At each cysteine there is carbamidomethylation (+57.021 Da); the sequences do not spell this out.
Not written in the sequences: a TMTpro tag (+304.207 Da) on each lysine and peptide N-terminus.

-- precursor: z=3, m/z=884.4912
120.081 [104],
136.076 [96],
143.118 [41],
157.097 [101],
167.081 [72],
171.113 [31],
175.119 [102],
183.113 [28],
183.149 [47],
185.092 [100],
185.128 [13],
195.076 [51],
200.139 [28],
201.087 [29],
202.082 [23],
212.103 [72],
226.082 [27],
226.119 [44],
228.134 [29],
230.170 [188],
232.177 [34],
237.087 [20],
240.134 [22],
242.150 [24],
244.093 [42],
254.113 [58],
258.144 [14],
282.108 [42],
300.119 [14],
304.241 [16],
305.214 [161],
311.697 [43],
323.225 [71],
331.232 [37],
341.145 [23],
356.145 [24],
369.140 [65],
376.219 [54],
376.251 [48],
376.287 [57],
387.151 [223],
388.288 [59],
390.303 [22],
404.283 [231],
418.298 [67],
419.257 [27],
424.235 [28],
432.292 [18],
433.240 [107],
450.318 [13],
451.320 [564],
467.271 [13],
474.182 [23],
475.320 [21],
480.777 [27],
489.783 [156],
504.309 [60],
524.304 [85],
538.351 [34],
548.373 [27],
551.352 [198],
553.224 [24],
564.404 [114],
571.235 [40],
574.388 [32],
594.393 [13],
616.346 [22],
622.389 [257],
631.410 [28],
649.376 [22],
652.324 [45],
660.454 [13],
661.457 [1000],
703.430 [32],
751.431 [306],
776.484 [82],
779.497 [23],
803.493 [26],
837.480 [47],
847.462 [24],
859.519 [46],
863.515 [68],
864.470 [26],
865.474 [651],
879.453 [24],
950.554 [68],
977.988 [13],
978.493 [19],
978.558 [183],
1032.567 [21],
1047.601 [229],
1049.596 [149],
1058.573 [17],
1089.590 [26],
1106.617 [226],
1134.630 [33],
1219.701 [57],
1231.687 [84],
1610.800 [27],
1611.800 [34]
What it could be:
- VFAENLAGLSNPSPSSDPIK (confidence 99%)
Elemental formula: C106[13C]14H193N25[15N]4O37; Theoretical neutral mass: 2650.4463 Da; Precursor mass error: +2.1 ppm; Matched intensity: 74%; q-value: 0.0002; From protein: Titin (Ttn, A2ASS6); Position in protein: 19566-19585; Taxon: Mus musculus
Marked peaks: imm. F = 120.081, internal GL-CO = 143.118, internal PS-CO = 157.097, internal PS-H2O = 167.081, internal GL = 171.113, internal PS = 185.092, internal LA = 185.128, internal NL-CO = 200.139, internal AE = 201.087, internal SN = 202.082, internal NP = 212.103, internal EN-H2O = 226.082, internal NL = 228.134, internal GLS-H2O = 240.134, internal LAG = 242.150, internal EN = 244.093, internal GLS = 258.144, internal SDP-H2O = 282.108, internal SDP = 300.119, cleaved tag = 305.214, y3++ = 331.232, a1 = 376.287, internal PSSD = 387.151, b1 = 404.283, y1 = 451.320, y7++ = 524.304, b2 = 551.352, y2 = 564.404, internal PSPSSD = 571.235, a3 = 594.393, y9++ = 616.346, b3 = 622.389, y3 = 661.457, b4 = 751.431, y4 = 776.484, a5 = 837.480, b5-H2O = 847.462, y5 = 863.515, b5 = 865.474, y6 = 950.554, b6 = 978.558, b7-NH3 = 1032.567, y7 = 1047.601, b7 = 1049.596, b8-NH3 = 1089.590, b8 = 1106.617, y8 = 1134.630, b9 = 1219.701, y9 = 1231.687

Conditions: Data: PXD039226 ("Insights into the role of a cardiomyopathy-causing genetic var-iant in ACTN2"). The biological material was derived from Mus musculus. Experimental condition: strain: C57BL/6J; material: embryonic heart ventricle; time: embryonic day 15.5; multiplexed genotypes: wild type and homozygous Actn2 p.Met228Thr (6 each). Digested with trypsin. The experiment used Q Exactive HF as its mass spectrometer.